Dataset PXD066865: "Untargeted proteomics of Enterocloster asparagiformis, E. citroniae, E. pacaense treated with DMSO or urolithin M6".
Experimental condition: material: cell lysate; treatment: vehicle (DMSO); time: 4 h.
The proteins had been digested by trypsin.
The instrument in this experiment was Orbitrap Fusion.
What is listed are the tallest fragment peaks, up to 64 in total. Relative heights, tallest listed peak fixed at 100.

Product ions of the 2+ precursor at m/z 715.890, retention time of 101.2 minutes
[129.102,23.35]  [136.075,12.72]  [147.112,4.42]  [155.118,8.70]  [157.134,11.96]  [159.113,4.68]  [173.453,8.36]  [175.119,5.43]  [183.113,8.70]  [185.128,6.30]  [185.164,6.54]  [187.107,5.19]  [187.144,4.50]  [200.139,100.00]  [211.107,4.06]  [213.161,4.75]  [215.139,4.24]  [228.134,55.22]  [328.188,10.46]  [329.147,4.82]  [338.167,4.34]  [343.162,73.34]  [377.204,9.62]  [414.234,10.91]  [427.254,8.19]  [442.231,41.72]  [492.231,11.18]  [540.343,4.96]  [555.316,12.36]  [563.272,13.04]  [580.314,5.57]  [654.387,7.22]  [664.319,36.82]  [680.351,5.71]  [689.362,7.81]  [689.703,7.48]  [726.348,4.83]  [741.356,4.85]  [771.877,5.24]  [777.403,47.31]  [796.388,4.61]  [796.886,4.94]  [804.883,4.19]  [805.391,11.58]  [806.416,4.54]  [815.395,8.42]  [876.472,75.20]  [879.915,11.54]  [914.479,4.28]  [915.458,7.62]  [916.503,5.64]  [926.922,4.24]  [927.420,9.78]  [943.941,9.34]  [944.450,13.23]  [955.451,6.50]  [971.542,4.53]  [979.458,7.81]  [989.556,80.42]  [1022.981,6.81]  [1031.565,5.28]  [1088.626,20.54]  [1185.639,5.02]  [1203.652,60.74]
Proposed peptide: NIDVIVITADTEK
Confidence in the match: confident
Elemental formula: C62H107N15O23
Calculated monoisotopic mass: 1429.7664 Da
Intensity explained: 74%
Protein: S1 RNA binding domain protein (CLOSTASPAR_06517, C0DB62)
Protein's organism: [Clostridium] asparagiforme
Residues whose order the peaks leave open: N1-I2, T11-E12
Fragment annotation:
129.102	y1-H2O
147.112	y1
185.164	VI-CO internal
187.144	IT-CO internal
200.139	a2
211.107	b2-NH3
213.161	VI internal
215.139	IT internal
228.134	b2
328.188	IDV internal
343.162	b3
377.204	y3
414.234	a4
427.254	DVIV internal
442.231	b4
492.231	y4
555.316	b5
563.272	y5
654.387	b6
664.319	y6
777.403	y7
876.472	y8
971.542	y9-H2O
989.556	y9
1088.626	y10
1185.639	y11-H2O
1203.652	y11